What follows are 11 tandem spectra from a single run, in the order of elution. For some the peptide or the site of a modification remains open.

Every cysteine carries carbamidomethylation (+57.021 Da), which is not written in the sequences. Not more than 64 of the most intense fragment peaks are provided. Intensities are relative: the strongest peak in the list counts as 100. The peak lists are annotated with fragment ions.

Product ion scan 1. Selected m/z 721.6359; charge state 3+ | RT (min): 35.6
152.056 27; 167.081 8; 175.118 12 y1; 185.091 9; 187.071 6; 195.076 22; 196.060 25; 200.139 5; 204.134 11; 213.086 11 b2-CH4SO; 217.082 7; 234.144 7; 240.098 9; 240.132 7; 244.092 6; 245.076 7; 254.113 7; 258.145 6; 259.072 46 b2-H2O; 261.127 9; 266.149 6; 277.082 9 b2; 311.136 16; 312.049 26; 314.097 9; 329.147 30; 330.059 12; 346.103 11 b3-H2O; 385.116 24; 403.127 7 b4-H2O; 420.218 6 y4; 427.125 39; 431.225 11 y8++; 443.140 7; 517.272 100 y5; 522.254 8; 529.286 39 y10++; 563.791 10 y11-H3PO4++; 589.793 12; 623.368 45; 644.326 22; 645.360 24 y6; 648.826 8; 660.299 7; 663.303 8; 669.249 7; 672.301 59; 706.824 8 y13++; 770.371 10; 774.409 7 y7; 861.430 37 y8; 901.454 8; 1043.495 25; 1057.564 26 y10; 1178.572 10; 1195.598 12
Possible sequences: {"EM[Oxidation]SGSNETSS[Phospho]PVSEKPSASR": 0.85, "EM[Oxidation]SGSNETS[Phospho]SPVSEKPSASR": 0.05, "EM[Oxidation]SGSNET[Phospho]SSPVSEKPSASR": 0.05}
Monoisotopic mass: 2161.8835 Da | Share of listed intensity explained: 38%

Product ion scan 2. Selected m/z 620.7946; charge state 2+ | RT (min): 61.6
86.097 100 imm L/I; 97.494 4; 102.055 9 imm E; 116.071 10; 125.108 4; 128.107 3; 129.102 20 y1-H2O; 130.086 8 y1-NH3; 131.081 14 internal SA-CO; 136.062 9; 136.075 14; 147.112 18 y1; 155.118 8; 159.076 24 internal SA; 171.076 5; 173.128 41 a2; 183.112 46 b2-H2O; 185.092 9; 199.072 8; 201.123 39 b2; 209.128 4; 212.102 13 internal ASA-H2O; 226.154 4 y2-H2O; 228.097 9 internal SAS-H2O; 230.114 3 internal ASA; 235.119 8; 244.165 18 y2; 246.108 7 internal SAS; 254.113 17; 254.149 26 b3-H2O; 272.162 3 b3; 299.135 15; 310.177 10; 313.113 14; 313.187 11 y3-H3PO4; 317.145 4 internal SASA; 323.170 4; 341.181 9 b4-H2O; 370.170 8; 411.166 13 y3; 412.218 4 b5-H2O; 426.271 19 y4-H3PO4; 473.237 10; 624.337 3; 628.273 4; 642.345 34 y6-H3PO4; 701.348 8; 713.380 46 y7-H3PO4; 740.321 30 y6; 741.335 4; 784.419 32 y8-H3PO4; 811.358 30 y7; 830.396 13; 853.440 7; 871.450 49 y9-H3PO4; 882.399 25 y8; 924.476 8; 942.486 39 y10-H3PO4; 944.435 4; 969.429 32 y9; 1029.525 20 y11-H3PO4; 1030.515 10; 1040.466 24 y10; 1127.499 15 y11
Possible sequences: {"LSASAASELS[Phospho]PK": 0.99}
Monoisotopic mass: 1239.5748 Da | Share of listed intensity explained: 79% | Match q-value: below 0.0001

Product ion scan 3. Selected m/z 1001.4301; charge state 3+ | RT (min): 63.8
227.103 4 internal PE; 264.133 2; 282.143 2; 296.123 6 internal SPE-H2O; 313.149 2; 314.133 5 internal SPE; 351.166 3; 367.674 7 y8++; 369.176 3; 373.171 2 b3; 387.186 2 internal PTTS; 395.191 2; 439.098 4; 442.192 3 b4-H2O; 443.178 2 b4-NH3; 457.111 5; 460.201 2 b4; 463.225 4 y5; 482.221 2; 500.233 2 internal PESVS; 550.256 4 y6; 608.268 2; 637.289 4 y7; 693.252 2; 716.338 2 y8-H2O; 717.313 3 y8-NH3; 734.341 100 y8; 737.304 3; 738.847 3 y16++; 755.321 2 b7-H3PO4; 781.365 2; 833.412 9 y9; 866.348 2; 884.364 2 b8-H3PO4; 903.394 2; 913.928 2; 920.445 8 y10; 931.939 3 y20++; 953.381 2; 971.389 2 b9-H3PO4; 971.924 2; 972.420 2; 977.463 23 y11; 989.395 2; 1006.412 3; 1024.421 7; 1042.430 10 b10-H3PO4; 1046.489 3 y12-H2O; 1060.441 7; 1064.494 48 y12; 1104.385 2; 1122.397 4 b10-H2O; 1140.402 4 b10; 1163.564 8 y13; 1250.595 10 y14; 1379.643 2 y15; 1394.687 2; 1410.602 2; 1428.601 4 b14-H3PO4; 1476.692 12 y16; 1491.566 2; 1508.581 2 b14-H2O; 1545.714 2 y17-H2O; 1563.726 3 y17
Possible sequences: {"EDKSPS[Phospho]EESAPTTSPESVSGSVPSSGSSGR": 0.60, "EDKSPSEES[Phospho]APTTSPESVSGSVPSSGSSGR": 0.10, "EDKS[Phospho]PSEESAPTTSPESVSGSVPSSGSSGR": 0.10, "EDKSPSEESAPTTS[Phospho]PESVSGSVPSSGSSGR": 0.05}
Protein match: UV excision repair protein RAD23 (RAD23A, G7NLC4) | Organism: Macaca mulatta

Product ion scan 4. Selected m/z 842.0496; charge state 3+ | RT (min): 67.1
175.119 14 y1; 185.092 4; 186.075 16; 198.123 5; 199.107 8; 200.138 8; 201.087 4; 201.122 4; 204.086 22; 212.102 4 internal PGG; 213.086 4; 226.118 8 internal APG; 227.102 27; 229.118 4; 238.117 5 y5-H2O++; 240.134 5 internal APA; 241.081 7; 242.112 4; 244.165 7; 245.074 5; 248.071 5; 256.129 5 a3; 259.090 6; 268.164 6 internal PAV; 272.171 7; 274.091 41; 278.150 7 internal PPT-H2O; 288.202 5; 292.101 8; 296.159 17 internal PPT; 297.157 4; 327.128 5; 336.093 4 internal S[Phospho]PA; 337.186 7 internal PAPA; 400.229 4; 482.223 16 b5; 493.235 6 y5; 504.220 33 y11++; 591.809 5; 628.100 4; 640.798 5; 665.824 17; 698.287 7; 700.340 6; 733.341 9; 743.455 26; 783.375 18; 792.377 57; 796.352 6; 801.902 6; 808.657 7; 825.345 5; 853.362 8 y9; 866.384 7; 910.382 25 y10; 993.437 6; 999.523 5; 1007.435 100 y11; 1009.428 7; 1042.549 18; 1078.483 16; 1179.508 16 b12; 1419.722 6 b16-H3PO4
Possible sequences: {"GEPPTPPS[Phospho]PAPAPAVAPGGSSESSSGR": 0.85}
Monoisotopic mass: 2523.1279 Da | Share of listed intensity explained: 39% | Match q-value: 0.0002

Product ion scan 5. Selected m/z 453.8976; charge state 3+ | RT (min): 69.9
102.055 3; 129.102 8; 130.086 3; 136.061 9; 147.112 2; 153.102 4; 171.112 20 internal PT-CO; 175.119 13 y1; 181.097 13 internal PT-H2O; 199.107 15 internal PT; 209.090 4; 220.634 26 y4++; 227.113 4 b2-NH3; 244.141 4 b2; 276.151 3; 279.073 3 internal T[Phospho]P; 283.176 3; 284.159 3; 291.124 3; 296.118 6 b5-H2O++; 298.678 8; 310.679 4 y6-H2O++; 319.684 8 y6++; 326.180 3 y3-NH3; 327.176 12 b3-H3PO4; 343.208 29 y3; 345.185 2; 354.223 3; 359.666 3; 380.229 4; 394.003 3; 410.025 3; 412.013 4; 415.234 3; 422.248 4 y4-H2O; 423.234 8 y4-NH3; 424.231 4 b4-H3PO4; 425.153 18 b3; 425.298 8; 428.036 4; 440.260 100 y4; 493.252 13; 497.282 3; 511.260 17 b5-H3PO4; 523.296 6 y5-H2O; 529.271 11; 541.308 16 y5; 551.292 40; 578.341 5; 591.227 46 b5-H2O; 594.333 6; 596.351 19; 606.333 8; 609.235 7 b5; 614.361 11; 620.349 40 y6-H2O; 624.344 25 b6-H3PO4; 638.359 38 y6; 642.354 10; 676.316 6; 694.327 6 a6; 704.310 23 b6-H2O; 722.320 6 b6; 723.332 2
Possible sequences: {"SRT[Phospho]PSLPTPPAR": 0.98}
Monoisotopic mass: 1358.6708 Da | Share of listed intensity explained: 70% | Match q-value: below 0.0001 | Protein match: Microtubule-associated protein tau (MAPT, P57786) | Organism: Macaca mulatta

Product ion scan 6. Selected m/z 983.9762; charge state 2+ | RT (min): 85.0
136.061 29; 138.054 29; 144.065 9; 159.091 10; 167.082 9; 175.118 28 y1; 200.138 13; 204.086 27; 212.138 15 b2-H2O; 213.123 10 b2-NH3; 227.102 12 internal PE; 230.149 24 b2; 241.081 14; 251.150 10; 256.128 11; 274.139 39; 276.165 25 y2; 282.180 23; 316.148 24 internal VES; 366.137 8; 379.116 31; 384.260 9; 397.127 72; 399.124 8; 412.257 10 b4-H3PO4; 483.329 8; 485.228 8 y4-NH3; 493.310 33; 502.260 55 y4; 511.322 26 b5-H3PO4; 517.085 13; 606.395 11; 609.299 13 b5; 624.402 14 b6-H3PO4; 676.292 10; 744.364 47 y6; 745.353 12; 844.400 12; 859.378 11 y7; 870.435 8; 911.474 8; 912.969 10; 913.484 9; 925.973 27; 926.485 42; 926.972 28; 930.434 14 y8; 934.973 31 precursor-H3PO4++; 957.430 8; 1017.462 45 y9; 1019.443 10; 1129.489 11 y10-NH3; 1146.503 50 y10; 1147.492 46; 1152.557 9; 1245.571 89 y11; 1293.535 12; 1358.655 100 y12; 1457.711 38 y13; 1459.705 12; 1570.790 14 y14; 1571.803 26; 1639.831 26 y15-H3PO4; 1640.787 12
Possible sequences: {"KTS[Phospho]LVIVESADNQPETR": 0.98}
Monoisotopic mass: 1965.9409 Da | Share of listed intensity explained: 51% | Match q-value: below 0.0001

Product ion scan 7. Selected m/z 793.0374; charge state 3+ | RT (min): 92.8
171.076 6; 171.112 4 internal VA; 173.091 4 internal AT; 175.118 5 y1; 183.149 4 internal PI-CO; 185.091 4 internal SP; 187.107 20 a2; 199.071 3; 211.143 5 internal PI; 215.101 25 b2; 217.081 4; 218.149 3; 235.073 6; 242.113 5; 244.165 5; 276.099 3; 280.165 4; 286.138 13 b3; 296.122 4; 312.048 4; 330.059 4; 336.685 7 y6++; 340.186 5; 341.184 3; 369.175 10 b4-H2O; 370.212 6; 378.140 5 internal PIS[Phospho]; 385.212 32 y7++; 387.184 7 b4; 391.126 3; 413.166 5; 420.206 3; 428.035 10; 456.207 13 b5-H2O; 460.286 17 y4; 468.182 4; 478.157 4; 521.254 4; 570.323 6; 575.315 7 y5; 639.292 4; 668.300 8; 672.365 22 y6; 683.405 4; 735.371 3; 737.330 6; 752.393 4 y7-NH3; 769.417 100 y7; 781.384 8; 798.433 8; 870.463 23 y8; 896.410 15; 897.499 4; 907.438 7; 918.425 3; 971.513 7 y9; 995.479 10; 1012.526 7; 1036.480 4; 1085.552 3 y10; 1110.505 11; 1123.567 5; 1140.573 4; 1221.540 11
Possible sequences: {"DVATSPIS[Phospho]PTENNTTPPDALTR": 0.65, "DVATS[Phospho]PISPTENNTTPPDALTR": 0.25, "DVATSPISPT[Phospho]ENNTTPPDALTR": 0.05}

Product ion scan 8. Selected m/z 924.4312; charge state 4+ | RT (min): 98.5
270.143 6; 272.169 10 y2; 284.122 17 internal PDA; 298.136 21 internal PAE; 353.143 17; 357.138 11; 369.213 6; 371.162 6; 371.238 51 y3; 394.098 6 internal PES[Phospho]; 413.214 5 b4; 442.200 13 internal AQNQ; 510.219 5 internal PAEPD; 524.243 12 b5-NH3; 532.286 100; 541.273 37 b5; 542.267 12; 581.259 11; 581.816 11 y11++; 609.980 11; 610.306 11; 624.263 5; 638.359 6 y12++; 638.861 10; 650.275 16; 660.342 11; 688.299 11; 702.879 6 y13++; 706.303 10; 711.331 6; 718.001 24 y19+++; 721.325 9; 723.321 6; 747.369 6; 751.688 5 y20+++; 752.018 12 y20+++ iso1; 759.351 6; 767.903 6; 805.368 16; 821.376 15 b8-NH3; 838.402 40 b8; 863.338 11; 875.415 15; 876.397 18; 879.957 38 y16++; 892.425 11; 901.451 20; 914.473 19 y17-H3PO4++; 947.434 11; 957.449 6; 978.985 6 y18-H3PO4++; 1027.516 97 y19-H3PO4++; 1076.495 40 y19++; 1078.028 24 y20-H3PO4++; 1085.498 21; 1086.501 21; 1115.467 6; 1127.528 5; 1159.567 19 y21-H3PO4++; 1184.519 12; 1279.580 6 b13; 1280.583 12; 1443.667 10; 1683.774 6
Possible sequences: {"VAQNQPAEPDASAYTPES[Phospho]PQEELPSRPAPADVPR": 0.90}
Monoisotopic mass: 3693.6948 Da | Share of listed intensity explained: 53% | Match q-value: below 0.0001

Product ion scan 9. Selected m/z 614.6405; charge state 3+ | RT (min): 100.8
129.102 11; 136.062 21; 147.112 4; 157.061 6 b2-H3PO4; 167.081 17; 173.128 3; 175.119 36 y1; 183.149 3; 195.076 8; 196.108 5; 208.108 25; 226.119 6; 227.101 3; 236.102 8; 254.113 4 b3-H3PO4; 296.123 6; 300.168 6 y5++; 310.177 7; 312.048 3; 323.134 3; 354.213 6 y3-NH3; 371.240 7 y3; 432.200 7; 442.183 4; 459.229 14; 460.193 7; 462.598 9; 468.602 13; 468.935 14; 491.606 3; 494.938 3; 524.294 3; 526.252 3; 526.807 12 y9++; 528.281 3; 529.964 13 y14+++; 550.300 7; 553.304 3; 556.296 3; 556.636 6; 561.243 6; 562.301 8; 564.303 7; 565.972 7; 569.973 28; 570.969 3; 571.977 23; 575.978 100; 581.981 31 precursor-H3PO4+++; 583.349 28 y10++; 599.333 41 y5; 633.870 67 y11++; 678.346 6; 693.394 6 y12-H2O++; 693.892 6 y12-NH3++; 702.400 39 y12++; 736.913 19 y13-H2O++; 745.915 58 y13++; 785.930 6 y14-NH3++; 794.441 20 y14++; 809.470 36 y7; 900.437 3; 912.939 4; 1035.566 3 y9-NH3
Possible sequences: {"SS[Phospho]PSHTISRPIPMPVR": 0.70, "S[Phospho]SPSHTISRPIPMPVR": 0.30}

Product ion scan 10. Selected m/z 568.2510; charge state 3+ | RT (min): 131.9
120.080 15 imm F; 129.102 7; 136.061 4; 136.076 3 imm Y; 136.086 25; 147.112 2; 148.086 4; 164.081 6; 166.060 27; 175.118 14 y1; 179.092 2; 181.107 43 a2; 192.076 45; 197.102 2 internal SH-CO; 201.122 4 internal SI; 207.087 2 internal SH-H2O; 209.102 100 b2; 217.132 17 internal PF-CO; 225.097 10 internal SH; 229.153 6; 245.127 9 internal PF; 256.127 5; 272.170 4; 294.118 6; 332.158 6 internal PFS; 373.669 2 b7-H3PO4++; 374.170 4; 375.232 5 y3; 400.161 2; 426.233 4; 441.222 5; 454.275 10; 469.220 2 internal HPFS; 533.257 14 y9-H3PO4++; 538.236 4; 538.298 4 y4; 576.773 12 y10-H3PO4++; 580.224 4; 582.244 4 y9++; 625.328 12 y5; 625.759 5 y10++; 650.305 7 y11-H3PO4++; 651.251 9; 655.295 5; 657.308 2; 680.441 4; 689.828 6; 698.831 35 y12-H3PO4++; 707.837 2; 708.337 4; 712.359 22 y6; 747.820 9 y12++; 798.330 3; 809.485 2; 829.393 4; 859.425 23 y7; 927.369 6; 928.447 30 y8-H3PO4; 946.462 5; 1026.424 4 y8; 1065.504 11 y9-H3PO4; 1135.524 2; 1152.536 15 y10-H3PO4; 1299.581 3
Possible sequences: {"AHPFSHS[Phospho]FSSYSIR": 0.99}
Monoisotopic mass: 1701.7301 Da | Share of listed intensity explained: 66% | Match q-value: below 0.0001

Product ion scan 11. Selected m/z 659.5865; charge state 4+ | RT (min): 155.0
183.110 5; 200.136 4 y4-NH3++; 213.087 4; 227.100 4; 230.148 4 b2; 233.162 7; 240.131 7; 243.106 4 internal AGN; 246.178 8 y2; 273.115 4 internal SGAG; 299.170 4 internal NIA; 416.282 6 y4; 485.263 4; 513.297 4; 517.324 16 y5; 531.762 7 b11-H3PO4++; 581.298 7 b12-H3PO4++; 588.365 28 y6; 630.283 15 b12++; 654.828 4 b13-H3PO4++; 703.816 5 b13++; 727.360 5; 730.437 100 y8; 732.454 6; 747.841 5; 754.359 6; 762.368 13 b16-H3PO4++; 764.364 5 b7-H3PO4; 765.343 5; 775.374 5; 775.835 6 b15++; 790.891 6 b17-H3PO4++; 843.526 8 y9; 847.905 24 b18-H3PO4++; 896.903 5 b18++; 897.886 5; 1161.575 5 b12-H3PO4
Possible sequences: {"TKEQAS[Phospho]HLGGAVFSGAGNIAAATGLVK": 0.85, "T[Phospho]KEQASHLGGAVFSGAGNIAAATGLVK": 0.05}
Monoisotopic mass: 2634.3167 Da | Share of listed intensity explained: 80% | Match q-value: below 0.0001

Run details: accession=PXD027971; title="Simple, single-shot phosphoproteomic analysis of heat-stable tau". Organisms in this study: Macaca mulatta and Rattus norvegicus. Digestion protease: trypsin. MS/MS acquired on Q Exactive.